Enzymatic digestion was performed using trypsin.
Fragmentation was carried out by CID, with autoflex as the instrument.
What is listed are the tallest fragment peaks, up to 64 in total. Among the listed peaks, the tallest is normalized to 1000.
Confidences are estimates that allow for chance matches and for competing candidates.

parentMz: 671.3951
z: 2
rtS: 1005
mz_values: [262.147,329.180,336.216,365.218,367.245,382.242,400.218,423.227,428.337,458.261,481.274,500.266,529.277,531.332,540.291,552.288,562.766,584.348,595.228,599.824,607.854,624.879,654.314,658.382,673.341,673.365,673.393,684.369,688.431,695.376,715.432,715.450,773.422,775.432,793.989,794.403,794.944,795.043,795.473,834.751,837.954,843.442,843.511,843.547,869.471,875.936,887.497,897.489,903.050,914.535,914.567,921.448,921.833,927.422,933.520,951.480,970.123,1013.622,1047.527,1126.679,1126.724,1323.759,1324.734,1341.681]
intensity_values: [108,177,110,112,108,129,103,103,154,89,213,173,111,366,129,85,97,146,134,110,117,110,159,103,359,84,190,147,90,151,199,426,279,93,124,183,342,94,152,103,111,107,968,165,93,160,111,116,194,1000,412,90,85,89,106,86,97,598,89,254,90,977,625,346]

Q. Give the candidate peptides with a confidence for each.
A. QSIVAGAIAGVISR
Reliability: very strong, 98%

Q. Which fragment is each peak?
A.
262.147: y2
531.332: y5
715.450: y7
843.511: y9
914.535: y10
1013.622: y11
1126.679: y12
329.180: b3
584.348: y6-18
481.274: b5-18

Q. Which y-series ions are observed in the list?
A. y2, y5, y7, y9, y10, y11 and y12.

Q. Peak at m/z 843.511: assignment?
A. The peak at m/z 843.511 is the ion y9, which here means the last 9 residues (GAIAGVISR), charge 1+.